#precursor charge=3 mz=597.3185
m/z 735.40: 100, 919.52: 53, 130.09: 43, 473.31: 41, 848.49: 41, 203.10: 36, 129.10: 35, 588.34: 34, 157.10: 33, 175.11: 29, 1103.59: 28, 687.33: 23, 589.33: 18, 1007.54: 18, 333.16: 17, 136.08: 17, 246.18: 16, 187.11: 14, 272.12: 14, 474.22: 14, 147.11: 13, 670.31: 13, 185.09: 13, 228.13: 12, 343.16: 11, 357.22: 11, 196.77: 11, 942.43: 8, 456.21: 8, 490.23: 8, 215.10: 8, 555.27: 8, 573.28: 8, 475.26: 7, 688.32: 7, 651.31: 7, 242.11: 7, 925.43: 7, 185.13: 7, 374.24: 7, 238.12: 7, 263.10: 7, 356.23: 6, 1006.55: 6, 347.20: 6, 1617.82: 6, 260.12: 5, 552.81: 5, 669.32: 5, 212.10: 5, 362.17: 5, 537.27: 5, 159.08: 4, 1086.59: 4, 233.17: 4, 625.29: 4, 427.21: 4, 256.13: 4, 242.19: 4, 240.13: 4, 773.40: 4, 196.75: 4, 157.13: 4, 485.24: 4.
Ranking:
1) TTGVDVNPSALFDVQVK | very high, 99%
Modified residues: none; Calculated mass: 1788.9258 Da; Precursor error: +4.4 ppm; Bonds covered: 14 of 16; Species: Sordaria macrospora; Precursor neutral mass: 1788.934 Da; Residues the ladder does not order: V4-D5
Peak assignments:
129.10 → y(1)-H2O
130.09 → y(1)-NH3
147.11 → y(1)
157.10 → internal GV
157.13 → internal AL-CO
159.08 → internal TG
175.11 → a(2)
185.09 → b(2)-H2O
185.13 → internal AL
187.11 → internal VD-CO
203.10 → b(2)
212.10 → internal NP
215.10 → internal VD
228.13 → internal VQ
238.12 → internal PSA-H2O
242.11 → b(3)-H2O
246.18 → y(2)
256.13 → internal PSA
260.12 → b(3)
263.10 → internal FD
272.12 → internal GVD
343.16 → internal DVQ
356.23 → y(3)-H2O
357.22 → y(3)-NH3
362.17 → internal FDV
374.24 → y(3)
456.21 → b(5)-H2O
473.31 → y(4)
474.22 → b(5)
490.23 → internal FDVQ
555.27 → b(6)-H2O
573.28 → b(6)
588.34 → y(5)
669.32 → b(7)-H2O
670.31 → b(7)-NH3
687.33 → b(7)
735.40 → y(6)
848.49 → y(7)
919.52 → y(8)
925.43 → b(10)-NH3
1006.55 → y(9)
1086.59 → y(10)-NH3
1103.59 → y(10)

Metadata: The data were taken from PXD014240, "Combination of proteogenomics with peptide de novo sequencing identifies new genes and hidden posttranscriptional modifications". The sample material stems from Sordaria macrospora. Experimental condition: strain: R19027 (wild type); genotype: wild type; genome: PRJNA391581; material: mycelium; time: 7 days; medium: BMM liquid medium; method: trypsin digestion, pH 8. Cleaved with trypsin.